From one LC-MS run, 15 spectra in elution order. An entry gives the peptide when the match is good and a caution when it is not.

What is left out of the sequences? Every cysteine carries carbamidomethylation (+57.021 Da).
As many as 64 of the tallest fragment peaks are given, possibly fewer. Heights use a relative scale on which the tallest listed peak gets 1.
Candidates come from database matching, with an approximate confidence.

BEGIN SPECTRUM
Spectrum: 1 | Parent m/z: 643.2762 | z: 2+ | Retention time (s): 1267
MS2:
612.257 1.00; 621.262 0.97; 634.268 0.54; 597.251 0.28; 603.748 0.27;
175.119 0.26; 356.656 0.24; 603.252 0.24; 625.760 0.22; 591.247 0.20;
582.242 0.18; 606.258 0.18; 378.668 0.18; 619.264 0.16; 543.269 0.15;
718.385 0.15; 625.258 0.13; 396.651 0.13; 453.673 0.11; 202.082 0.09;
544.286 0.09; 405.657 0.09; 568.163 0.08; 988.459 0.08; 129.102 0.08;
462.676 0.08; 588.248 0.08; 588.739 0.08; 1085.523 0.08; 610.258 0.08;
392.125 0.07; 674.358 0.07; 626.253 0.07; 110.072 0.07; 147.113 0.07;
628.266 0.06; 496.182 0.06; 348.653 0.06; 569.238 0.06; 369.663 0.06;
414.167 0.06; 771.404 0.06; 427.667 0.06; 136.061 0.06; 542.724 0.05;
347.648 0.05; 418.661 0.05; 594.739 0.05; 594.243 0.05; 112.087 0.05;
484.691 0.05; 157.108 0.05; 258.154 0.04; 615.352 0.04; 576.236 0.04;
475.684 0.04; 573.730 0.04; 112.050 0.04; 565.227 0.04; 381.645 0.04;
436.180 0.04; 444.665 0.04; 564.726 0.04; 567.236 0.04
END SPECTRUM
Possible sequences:
  SNVNDGVAQSTR + a calcium ion in place of two protons (+37.947 Da) (site open) - 35%
Measured neutral mass: 1284.538 Da
Peak labels: 112.087: immonium R-NH3, 157.108: y1-H2O, 175.119: y1, 202.082: b2, 258.154: y2-H2O, 427.667: y8-NH3++, 436.180: y8++, 484.691: y9-NH3++, 544.286: y5-H2O, 568.163: b5, 591.247: y11-NH3++, 634.268: prec-H2O++, 718.385: y7

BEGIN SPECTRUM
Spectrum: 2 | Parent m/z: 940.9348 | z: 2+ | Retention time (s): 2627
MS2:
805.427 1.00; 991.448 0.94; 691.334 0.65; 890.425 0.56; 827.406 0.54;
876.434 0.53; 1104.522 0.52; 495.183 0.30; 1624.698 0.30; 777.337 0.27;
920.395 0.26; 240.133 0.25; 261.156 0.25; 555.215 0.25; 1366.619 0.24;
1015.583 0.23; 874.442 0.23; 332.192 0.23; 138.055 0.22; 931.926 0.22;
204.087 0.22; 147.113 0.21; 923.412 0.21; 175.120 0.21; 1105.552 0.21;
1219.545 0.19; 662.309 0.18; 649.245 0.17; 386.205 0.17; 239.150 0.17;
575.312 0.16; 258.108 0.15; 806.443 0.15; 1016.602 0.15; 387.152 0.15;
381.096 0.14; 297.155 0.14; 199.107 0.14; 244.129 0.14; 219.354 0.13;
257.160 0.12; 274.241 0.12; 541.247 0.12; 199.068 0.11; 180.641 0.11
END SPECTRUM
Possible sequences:
  KQEEFDIANN[+0.9840]GSSQANK - 98%
Chemical formula: C77H121N23O32; Bond coverage: 11 of 16; Measured neutral mass: 1879.855 Da
Peak labels: 147.113: y1, 239.150: b2-H2O, 240.133: b2-NH3, 244.129: y2-NH3, 257.160: b2, 258.108: int. QE, 261.156: y2, 332.192: y3, 386.205: b3, 387.152: int. QEE, 662.309: b5, 691.334: y7, 777.337: b6, 890.425: b7, 920.395: y9, 931.926: prec-H2O++, 991.448: y10, 1104.522: y11, 1219.545: y12, 1366.619: y13, 1624.698: y15

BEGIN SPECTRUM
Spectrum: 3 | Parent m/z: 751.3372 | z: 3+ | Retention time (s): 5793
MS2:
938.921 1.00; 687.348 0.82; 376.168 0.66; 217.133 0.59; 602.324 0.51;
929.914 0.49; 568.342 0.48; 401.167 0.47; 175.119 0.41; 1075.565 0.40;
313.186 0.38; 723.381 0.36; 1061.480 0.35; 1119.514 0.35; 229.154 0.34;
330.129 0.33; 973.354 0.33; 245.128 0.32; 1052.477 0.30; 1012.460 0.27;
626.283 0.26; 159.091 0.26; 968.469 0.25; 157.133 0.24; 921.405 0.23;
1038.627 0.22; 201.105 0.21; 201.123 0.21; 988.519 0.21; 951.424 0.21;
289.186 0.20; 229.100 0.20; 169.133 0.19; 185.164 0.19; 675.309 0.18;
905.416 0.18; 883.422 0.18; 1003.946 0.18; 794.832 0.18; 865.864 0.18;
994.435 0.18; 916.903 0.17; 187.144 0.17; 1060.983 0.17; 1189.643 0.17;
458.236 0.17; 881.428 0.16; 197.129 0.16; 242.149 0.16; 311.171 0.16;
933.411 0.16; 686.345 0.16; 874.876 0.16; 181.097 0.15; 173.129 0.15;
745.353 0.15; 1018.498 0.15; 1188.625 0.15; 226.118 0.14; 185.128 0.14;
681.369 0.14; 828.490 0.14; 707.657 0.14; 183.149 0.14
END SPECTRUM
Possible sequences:
  MPFPVNHGASSEDSLLQDAAK and a calcium ion in place of two protons (+37.947 Da), position not fixed by the fragments - 35%
Measured neutral mass: 2250.990 Da
Peak labels: 201.105: a2, 201.123: y2-NH3, 229.100: b2, 289.186: y3, 311.171: int. PVN, 376.168: b3, 626.283: y18+++, 675.309: y19+++, 686.345: b6, 707.657: y20+++, 929.914: y18-H2O++, 938.921: y18++, 1003.946: y19-NH3++, 1012.460: y19++, 1052.477: y20-NH3++, 1060.983: y20++, 1061.480: y20++ iso1

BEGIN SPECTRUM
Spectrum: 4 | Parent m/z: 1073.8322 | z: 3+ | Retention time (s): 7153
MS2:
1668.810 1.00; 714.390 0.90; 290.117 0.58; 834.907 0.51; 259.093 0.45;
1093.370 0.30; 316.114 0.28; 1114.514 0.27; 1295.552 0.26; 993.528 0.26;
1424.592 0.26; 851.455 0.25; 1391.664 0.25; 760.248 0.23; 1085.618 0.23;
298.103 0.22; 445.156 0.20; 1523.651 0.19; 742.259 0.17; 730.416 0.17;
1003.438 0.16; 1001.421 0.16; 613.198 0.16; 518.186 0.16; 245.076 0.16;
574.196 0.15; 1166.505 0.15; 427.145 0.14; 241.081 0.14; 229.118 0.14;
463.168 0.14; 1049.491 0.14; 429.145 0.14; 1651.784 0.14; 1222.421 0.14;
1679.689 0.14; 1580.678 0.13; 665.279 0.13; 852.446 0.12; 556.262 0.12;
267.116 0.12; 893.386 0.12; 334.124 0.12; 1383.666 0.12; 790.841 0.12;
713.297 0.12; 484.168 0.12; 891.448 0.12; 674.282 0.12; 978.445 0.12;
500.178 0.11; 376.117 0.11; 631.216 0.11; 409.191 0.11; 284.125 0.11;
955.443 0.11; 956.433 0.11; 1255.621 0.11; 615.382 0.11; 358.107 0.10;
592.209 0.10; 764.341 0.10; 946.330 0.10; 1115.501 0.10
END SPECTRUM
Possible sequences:
  AAM[+15.9949]FPETLDEGMQIPSTQFDAAHPTNVQR isolated at M+1 - 85%
  AAM[+15.9949]FPETLDEGMQ[+0.9840]IPSTQFDAAHPTNVQR - 5%
The 1 Da shift has two readings: isotope or deamidation.
Chemical formula: C138H212N38O47S2; Bond coverage: 11 of 28; Organism: Mus musculus; Measured neutral mass: 3218.475 Da (M+1 peak)
Peak labels, assuming the first: 290.117: b3, 556.262: int. PETLD, 714.390: y6, 764.341: b7, 834.907: y15++, 851.455: y7, 891.448: y16++, 993.528: y9, 1049.491: y19++, 1255.621: y11, 1383.666: y12, 1391.664: y25++, 1651.784: y15-NH3, 1668.810: y15

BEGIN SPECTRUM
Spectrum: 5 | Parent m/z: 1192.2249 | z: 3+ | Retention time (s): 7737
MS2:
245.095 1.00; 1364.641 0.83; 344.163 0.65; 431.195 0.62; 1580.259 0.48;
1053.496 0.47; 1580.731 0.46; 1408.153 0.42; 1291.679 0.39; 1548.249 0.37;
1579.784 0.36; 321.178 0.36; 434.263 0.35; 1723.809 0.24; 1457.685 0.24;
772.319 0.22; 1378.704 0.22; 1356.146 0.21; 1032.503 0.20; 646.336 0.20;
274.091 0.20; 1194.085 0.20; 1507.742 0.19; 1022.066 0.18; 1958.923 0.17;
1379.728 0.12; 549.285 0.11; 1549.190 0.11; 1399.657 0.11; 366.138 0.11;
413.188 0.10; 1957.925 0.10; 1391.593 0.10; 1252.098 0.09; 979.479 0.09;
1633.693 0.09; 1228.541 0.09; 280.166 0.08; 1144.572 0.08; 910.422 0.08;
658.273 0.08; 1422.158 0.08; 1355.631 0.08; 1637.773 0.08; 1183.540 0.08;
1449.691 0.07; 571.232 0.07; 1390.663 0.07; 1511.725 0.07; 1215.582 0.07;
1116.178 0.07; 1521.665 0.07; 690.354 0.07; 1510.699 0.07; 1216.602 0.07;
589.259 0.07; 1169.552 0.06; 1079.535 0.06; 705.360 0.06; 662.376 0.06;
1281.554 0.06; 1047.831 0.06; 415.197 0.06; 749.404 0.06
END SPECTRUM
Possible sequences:
  DLWPM[+15.9949]VSPEDTQSLSFSEESPSKETSLDISSK isolated at M+2 - 98%
Chemical formula: C153H238N36O60S; Bond coverage: 17 of 31; Organism: Mus musculus; Measured neutral mass: 3573.653 Da (M+2 peak)
Peak labels: 321.178: y3, 344.163: int. PM[+15.9949]V, 415.197: b3, 431.195: int. PM[+15.9949]VS, 434.263: y4, 549.285: y5, 571.232: int. PEDTQ, 646.336: y12++, 662.376: y6, 749.404: y7, 979.479: y9, 1053.496: y29+++, 1079.535: y20++, 1194.085: y22++, 1291.679: y12, 1355.631: y25-H2O++, 1356.146: y25-NH3++, 1364.641: y25++, 1378.704: y13, 1399.657: y26-NH3++, 1408.153: y26++, 1457.685: y27++, 1507.742: y14, 1723.809: y16, 1957.925: y18, 1958.923: y18 iso1

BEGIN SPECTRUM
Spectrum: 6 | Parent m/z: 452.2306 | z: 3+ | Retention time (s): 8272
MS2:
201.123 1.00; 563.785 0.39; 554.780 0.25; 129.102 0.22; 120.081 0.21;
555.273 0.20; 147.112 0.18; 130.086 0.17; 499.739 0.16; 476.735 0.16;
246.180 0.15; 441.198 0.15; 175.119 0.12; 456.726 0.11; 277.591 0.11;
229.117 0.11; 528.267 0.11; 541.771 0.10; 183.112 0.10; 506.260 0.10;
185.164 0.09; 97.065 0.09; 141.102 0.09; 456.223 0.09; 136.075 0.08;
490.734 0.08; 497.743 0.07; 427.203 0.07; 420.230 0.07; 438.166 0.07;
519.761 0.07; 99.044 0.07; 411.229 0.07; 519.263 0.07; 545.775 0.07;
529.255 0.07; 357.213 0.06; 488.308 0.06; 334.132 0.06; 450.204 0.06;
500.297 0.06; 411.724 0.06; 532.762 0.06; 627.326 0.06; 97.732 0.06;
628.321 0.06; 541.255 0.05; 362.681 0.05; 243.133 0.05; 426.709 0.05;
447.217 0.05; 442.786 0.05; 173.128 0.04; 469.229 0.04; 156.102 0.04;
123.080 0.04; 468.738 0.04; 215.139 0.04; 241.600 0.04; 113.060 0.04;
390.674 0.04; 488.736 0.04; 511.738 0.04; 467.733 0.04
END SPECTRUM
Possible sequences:
  DLATDLSLIEVK plus a calcium ion in place of two protons (+37.947 Da), site not determined - 40%
Measured neutral mass: 1353.670 Da
Peak labels: 129.102: y1-H2O, 130.086: y1-NH3, 147.112: y1, 201.123: a2, 215.139: int. IE-CO, 229.117: b2, 243.133: int. IE, 246.180: y2, 357.213: y3-H2O, 468.738: y8-H2O++, 469.229: y8-NH3++, 488.308: y4, 519.263: y9-H2O++, 519.761: y9-H2O++ iso1, 528.267: y9++, 554.780: y10-H2O++, 555.273: y10-NH3++, 563.785: y10++

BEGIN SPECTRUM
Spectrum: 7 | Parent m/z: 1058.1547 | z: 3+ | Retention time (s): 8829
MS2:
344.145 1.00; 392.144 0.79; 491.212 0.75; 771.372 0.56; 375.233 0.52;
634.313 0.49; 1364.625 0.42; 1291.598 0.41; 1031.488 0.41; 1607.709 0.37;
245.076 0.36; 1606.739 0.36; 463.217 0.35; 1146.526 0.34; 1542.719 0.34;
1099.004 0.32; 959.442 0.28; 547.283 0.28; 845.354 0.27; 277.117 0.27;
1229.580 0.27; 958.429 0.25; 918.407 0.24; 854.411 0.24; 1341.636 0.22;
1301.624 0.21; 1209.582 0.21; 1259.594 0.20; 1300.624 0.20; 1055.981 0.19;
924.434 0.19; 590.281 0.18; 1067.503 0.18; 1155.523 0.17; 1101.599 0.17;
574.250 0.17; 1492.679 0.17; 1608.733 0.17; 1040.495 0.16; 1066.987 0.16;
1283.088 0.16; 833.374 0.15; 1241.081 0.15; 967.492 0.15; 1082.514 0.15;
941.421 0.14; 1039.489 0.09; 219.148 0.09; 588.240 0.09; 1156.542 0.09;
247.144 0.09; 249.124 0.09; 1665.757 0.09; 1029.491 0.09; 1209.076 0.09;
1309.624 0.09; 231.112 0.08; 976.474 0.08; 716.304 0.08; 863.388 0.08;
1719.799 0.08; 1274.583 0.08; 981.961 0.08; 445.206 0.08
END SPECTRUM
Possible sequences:
  VDEFVTGNLSFDQINQAFDLM[+15.9949]HSGDSIR isolated at M+1 - 40%
  VDEFVTGN[+0.9840]LSFDQINQAFDLM[+15.9949]HSGDSIR - 20%
The 1 Da shift has two readings: isotope or deamidation.
Measured neutral mass: 3171.442 Da (M+1 peak)
Peak labels, assuming the first: 219.148: int. FV-CO, 245.076: int. DE, 247.144: int. FV, 249.124: int. EF-CO, 277.117: int. EF, 344.145: b3, 375.233: y3, 392.144: int. DEF, 463.217: a4, 491.212: b4, 547.283: y5, 590.281: b5, 634.313: y6, 771.372: y7, 845.354: b8-NH3, 854.411: y8-CH4SO, 918.407: y8, 924.434: y16++, 967.492: y9-CH4SO, 981.961: y17++, 1031.488: y9, 1082.514: y10-CH4SO, 1099.004: y19++, 1146.526: y10, 1155.523: y20++, 1209.076: y22-CH4SO++, 1209.582: b11, 1229.580: y11-CH4SO, 1241.081: y22++, 1259.594: y23-CH4SO++, 1283.088: y23-NH3++, 1291.598: y23++, 1300.624: y12-CH4SO, 1301.624: y12-CH4SO iso1, 1364.625: y12, 1492.679: y13, 1542.719: y14-CH4SO, 1606.739: y14, 1719.799: y15

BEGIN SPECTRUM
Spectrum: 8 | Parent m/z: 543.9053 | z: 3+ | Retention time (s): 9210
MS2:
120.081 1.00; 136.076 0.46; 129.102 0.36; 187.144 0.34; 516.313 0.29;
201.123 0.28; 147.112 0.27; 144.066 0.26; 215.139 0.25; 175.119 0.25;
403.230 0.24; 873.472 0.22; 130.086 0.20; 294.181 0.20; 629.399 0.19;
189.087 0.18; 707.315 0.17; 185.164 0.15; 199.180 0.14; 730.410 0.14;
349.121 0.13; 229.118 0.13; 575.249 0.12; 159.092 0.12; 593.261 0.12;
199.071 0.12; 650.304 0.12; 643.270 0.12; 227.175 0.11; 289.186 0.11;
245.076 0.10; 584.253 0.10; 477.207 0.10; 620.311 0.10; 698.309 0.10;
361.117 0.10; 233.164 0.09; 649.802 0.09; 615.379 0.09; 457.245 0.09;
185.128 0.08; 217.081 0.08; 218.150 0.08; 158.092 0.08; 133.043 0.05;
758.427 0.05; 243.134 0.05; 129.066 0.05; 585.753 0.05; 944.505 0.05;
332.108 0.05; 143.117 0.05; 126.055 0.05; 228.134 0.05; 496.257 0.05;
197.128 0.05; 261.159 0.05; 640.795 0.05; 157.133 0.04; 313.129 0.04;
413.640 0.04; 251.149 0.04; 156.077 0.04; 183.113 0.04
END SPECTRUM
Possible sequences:
  DTDIVDEAIYYFK, carrying a calcium ion in place of two protons (+37.947 Da) at an undetermined site - 90%
Organism: Mus musculus; Measured neutral mass: 1628.694 Da
Peak labels: 120.081: immonium F, 129.102: y1-H2O, 130.086: y1-NH3, 136.076: immonium Y, 147.112: y1, 189.087: a2, 199.071: b2-H2O, 217.081: b2, 294.181: y2, 332.108: b3, 457.245: y3, 477.207: y7-H2O++, 584.253: y9-H2O++, 593.261: y9++, 620.311: y4, 640.795: y10-H2O++, 649.802: y10++, 650.304: y10++ iso1, 698.309: y11-H2O++, 707.315: y11++

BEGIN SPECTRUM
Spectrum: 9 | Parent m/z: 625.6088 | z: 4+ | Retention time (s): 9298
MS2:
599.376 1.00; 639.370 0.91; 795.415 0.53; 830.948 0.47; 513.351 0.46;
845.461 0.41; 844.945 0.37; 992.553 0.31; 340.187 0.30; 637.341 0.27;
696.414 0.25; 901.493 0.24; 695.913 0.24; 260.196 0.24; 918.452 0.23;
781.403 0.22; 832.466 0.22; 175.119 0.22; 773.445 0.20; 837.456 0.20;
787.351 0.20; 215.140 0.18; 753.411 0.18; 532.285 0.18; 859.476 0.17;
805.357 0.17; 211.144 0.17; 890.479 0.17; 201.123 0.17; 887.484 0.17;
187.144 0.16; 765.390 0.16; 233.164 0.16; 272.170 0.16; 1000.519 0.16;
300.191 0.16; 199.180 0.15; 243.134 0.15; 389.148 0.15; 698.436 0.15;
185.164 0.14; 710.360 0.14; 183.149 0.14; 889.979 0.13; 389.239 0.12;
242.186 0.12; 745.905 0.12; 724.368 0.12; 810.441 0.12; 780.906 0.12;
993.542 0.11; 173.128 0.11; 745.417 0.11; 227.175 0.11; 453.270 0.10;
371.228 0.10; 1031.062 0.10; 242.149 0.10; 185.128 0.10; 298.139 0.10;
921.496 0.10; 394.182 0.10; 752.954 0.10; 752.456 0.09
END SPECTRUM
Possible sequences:
  IKPTTLQVENISIGGVLVPLELK with a calcium ion in place of two protons (+37.947 Da) (unlocalised) - 40%
Measured neutral mass: 2498.406 Da
Peak labels: 242.186: b2, 260.196: y2, 300.191: y5++, 340.187: int. PLE, 371.228: y3-H2O, 389.239: y3, 453.270: int. PLEL, 599.376: y5, 698.436: y6, 795.415: b15++, 844.945: b16++, 859.476: y16++, 901.493: b17++

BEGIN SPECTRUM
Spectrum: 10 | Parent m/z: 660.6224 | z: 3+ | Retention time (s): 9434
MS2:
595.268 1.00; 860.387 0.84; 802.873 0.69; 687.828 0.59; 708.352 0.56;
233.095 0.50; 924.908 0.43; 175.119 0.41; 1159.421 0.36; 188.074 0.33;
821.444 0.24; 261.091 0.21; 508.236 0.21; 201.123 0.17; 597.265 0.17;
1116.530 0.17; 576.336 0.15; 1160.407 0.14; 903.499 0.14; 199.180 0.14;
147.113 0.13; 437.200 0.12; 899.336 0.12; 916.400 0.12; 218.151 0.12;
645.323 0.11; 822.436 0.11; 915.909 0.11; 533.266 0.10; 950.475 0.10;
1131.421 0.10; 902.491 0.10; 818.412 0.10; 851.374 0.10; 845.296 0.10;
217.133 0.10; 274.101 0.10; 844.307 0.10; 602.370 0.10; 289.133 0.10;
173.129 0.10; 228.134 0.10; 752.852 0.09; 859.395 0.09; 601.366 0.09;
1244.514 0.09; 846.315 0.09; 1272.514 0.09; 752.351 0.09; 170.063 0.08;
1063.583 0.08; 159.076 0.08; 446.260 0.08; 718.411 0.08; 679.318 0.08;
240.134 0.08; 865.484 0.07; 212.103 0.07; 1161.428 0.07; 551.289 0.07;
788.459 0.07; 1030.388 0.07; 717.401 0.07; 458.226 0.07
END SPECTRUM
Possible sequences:
  MEDTEPFSAELLSAMMR and a sodium ion in place of a proton (+21.982 Da), position not fixed by the fragments - 90%
Organism: Mus musculus; Measured neutral mass: 1978.845 Da
Peak labels: 159.076: int. SA, 173.129: int. LS-CO, 175.119: y1, 201.123: int. LS, 233.095: a2, 261.091: b2, 289.133: y2-NH3, 437.200: y3, 508.236: y4, 595.268: y5, 645.323: int. PFSAEL, 708.352: y6, 752.351: y13++, 752.852: y13++ iso1, 802.873: y14++, 821.444: y7, 851.374: y15-H2O++, 860.387: y15++, 915.909: y16-H2O++, 916.400: y16-NH3++, 924.908: y16++, 950.475: y8, 1030.388: b9, 1131.421: a10, 1159.421: b10, 1244.514: a11, 1272.514: b11

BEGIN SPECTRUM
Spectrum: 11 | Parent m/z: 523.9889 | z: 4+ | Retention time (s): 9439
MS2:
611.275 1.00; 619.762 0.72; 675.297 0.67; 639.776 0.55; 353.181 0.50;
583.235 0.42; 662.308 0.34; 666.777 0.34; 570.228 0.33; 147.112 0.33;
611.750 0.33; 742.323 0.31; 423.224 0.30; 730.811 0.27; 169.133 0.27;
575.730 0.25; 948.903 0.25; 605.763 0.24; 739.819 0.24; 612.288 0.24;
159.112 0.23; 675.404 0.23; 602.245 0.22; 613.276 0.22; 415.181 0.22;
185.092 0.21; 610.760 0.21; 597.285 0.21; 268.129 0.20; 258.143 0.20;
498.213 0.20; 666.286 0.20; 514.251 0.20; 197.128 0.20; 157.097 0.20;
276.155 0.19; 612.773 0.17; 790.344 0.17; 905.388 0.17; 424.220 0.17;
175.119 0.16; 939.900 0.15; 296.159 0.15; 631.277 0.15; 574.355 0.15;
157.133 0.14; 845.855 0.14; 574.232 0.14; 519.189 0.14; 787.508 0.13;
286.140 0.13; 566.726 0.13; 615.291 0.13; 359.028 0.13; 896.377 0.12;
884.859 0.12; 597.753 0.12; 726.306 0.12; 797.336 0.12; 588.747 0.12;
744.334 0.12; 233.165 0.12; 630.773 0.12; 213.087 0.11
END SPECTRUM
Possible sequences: no peptide assigned
Measured neutral mass: 2091.926 Da

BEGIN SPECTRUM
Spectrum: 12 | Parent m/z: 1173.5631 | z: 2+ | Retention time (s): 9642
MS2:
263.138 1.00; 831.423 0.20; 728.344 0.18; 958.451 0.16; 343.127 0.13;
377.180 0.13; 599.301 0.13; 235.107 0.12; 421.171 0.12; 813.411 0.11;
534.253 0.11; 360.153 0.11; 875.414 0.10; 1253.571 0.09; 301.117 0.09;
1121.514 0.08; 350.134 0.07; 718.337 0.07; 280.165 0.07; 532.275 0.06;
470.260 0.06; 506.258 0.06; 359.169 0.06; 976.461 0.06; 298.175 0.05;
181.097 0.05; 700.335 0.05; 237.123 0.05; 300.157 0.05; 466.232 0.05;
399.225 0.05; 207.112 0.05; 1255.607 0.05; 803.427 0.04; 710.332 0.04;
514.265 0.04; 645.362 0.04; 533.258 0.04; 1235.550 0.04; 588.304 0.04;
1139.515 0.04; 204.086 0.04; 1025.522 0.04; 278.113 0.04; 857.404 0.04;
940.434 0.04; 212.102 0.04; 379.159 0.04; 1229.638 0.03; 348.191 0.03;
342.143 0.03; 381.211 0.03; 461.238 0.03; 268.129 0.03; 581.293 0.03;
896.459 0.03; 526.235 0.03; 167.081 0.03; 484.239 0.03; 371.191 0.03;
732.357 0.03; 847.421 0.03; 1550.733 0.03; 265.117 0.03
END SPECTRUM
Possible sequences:
  YAIGEPTVPSTLAEEFTYNPF - 90%
Chemical formula: C110H156N22O35; Bond coverage: 8 of 20; Organism: Mus musculus; Measured neutral mass: 2345.112 Da
Peak labels: 207.112: a2, 235.107: b2, 263.138: y2, 280.165: int. PTV-H2O, 298.175: int. PTV, 300.157: int. IGE, 348.191: b3, 359.169: y3-H2O, 360.153: y3-NH3, 371.191: int. AIGE, 377.180: y3, 379.159: int. TYN, 399.225: int. PSTL, 470.260: int. PSTLA, 506.258: a5, 534.253: b5, 599.301: int. PSTLAE, 732.357: b7, 803.427: a8, 813.411: b8-H2O, 831.423: b8, 1229.638: b12

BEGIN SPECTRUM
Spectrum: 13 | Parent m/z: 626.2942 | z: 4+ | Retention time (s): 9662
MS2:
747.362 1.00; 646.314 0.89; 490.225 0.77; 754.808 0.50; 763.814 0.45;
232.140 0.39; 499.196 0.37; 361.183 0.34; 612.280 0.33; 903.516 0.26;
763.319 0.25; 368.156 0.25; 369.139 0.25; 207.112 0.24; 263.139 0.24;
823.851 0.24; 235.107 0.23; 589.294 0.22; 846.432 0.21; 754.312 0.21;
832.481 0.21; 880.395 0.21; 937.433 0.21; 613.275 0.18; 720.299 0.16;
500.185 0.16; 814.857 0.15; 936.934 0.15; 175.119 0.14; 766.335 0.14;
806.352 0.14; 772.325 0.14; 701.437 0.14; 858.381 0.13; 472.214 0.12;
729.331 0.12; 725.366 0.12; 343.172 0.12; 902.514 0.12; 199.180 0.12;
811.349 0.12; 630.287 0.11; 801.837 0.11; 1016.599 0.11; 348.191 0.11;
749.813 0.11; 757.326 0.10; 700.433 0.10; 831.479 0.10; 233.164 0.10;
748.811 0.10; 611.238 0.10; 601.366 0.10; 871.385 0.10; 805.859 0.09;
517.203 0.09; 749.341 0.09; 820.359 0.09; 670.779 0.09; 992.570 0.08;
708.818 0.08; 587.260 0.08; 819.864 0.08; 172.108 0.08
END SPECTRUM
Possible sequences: no confident match
Measured neutral mass: 2501.148 Da

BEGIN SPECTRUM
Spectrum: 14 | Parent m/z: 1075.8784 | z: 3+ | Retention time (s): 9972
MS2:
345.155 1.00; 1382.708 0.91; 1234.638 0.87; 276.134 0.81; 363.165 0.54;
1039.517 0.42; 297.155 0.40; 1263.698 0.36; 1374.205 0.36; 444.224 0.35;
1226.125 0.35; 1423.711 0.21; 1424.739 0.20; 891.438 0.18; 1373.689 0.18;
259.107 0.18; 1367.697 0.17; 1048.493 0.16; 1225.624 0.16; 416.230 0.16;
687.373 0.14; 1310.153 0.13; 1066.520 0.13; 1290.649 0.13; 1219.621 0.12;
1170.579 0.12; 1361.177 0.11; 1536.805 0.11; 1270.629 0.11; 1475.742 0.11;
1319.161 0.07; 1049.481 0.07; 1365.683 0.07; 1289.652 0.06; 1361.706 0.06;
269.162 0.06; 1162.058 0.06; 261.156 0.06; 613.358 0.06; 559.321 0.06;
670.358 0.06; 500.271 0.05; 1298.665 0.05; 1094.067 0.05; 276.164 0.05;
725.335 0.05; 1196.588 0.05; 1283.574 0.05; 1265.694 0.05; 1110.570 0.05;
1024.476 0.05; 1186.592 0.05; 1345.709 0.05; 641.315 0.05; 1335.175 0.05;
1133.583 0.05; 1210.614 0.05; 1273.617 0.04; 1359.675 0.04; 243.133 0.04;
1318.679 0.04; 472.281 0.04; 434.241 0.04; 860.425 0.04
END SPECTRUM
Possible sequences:
  FQSVPAQPGQTSPLLQYFGILLDQGQLNK with a calcium ion in place of two protons (+37.947 Da); the site is not settled - 40%
Measured neutral mass: 3224.613 Da
Peak labels: 259.107: b2-NH3, 261.156: y2, 276.134: b2, 297.155: int. PAQ, 345.155: b3-H2O, 363.165: b3, 444.224: b4-H2O, 559.321: y5, 670.358: y6-NH3, 687.373: y6, 1048.493: y9-H2O, 1049.481: y9-NH3, 1066.520: y9, 1219.621: y11-NH3, 1225.624: y22-H2O++, 1226.125: y22-NH3++, 1234.638: y22++, 1289.652: y23-H2O++, 1298.665: y23++, 1365.683: y12-H2O, 1373.689: y25-H2O++, 1374.205: y25-NH3++, 1382.708: y25++, 1423.711: y26-NH3++, 1475.742: y27++

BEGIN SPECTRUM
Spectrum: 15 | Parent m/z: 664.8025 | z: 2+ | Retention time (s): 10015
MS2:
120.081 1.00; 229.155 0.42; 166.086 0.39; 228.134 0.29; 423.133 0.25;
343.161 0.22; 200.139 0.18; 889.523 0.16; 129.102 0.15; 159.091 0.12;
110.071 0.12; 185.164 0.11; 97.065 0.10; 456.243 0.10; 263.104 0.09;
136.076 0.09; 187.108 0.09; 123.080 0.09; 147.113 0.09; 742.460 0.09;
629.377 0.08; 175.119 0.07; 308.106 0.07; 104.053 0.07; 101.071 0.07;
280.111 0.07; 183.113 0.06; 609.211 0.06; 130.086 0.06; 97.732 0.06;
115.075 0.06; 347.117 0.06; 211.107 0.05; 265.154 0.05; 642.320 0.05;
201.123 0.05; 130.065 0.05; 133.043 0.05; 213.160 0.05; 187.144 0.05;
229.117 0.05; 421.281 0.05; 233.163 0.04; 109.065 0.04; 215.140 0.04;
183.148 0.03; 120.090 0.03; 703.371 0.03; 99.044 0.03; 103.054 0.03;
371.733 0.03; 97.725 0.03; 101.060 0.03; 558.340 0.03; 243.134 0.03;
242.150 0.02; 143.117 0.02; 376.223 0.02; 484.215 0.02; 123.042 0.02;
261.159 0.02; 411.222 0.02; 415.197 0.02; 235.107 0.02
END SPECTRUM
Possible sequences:
  NLDLWCFDVF - 99%
Chemical formula: C63H85N13O17S; Bond coverage: 6 of 9; Organism: Mus musculus; Measured neutral mass: 1327.590 Da
Peak labels: 120.081: immonium F, 133.043: immonium C(cam), 159.091: immonium W, 166.086: y1, 200.139: a2, 201.123: int. LD-CO, 211.107: b2-NH3, 228.134: b2, 229.117: int. LD, 235.107: int. FD-CO, 263.104: int. FD, 265.154: y2, 280.111: int. CF-CO, 308.106: int. CF, 343.161: b3, 347.117: int. WC, 415.197: int. DLW, 423.133: int. CFD, 456.243: b4, 609.211: int. WCFD, 642.320: b5

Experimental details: In terms of species, the sample is from Mus musculus. The study asks how loss of the adaptor protein GRB2 in microglia affects brain development and cerebrospinal fluid homeostasis. Whole brains from control (Grb2 fl/fl) mice and hydrocephalic mice with microglia-specific Grb2 deletion (Cx3cr1-Cre Grb2 fl/fl) were compared by label-free proteomics. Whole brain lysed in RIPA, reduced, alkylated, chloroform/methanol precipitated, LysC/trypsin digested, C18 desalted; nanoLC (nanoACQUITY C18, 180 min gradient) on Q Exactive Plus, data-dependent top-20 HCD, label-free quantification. Sample details: material: whole brain; genotype: microglia-specific Grb2 knockout (Cx3cr1-Cre Grb2 fl/fl); health: hydrocephalus. Digestion enzyme: trypsin. Acquired on Q Exactive Plus with HCD.